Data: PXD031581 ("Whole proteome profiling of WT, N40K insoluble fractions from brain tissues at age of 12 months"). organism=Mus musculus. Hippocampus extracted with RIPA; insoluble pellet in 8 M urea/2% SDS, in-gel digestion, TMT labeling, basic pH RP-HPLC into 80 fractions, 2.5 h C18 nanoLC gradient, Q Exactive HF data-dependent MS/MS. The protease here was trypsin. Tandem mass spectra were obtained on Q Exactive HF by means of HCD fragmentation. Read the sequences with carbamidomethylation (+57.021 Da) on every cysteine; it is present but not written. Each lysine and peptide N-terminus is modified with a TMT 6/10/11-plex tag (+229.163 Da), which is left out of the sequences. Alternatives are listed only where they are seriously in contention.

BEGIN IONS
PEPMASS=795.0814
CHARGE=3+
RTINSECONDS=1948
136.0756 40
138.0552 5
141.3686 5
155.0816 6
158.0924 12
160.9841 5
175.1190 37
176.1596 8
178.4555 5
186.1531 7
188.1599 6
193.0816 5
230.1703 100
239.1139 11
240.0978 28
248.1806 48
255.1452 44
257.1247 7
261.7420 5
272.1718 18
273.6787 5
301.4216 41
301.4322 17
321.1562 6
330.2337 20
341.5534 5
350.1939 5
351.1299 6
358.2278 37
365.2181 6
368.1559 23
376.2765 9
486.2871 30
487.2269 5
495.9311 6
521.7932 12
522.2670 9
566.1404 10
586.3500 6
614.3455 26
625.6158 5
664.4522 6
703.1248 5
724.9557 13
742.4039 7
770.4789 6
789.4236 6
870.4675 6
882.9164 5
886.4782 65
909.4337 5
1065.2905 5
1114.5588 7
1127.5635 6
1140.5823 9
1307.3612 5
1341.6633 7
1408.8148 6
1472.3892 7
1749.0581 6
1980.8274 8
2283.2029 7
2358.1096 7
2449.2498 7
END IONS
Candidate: QQQQQQEVDRPGPLSYPR (confident, 99%)
Modified residues: only the fixed ones | Elemental formula: C99[13C]4H164N31[15N]O33 | Theoretical neutral mass: 2382.2243 Da | Backbone bonds with an ion: 12 of 17 | From protein: Ataxin-3 (Atxn3, Q9CVD2) | Protein positions: 292-309 | Neutral mass: 2382.222 Da | Stretches of unproven order: Q6-E7, V8-D9, G12-L14, S15-Y16
Fragment ions: 175.1190 is y1; 272.1718 is y2; 522.2670 is y4; 789.4236 is y7; 886.4782 is y8; 521.7932 is y9++; 358.2278 is b1; 486.2871 is b2; 614.3455 is b3; 742.4039 is b4; 870.4675 is b5; 1127.5635 is b7; 1341.6633 is b9; 158.0924 is y1-NH3; 255.1452 is y2-NH3; 1140.5823 is y10-NH3; 330.2337 is a1; 586.3500 is a3; 155.0816 is PG internal; 257.1247 is QQ internal; 365.2181 is PGPL internal; 136.0756 is immonium Y; 230.1703 is whole tag